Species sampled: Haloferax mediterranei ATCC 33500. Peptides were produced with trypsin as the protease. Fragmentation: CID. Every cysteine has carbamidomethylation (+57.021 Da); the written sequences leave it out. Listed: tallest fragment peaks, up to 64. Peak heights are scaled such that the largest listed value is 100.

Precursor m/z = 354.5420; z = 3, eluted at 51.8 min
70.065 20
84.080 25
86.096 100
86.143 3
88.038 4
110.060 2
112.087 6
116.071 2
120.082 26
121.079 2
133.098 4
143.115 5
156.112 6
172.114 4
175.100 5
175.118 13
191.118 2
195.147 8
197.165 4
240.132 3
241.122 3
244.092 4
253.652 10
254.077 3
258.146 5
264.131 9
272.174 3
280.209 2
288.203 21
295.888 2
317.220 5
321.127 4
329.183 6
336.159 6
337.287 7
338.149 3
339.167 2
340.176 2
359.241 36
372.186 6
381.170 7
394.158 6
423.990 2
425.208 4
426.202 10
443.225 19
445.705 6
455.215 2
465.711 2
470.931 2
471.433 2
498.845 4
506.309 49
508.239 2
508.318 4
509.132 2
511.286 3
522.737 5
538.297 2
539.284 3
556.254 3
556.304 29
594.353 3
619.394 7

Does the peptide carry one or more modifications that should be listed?
No, none to report.

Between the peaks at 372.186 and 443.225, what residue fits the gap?
The gap amounts to 71.039; the matching residue is alanine (A) at residue mass 71.037.

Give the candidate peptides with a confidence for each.
1. KENALFALR [0.99]

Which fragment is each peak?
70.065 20 ?
84.080 25 immonium K-NH3
86.096 100 immonium L/I
86.143 3 ?
88.038 4 ?
110.060 2 ?
112.087 6 immonium R-NH3
116.071 2 ?
120.082 26 immonium F
121.079 2 ?
133.098 4 ?
143.115 5 ?
156.112 6 ?
172.114 4 ?
175.100 5 ?
175.118 13 y1
191.118 2 ?
195.147 8 ?
197.165 4 ?
240.132 3 b2-H2O
241.122 3 b2-NH3
244.092 4 EN internal
253.652 10 ?
254.077 3 ?
258.146 5 b2
264.131 9 ?
272.174 3 ?
280.209 2 ?
288.203 21 y2
295.888 2 ?
317.220 5 ?
321.127 4 ?
329.183 6 ?
336.159 6 ?
337.287 7 ?
338.149 3 ?
339.167 2 ?
340.176 2 ?
359.241 36 y3
372.186 6 b3
381.170 7 ?
394.158 6 ?
423.990 2 ?
425.208 4 b4-H2O
426.202 10 b4-NH3
443.225 19 b4
445.705 6 ?
455.215 2 ?
465.711 2 ?
470.931 2 ?
471.433 2 ?
498.845 4 ?
506.309 49 y4
508.239 2 ?
508.318 4 ?
509.132 2 ?
511.286 3 ?
522.737 5 ?
538.297 2 b5-H2O
539.284 3 b5-NH3
556.254 3 ?
556.304 29 b5
594.353 3 ?
619.394 7 y5

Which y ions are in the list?
y1, y2, y3, y4 and y5.

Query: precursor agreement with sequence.
That is an error of +1.2 ppm, since the calculated m/z is 354.5416.

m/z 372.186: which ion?
m/z 372.186 corresponds to b3, i.e. the first 3 residues (KEN), charge 1+.

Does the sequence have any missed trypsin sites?
1 in total, after K1.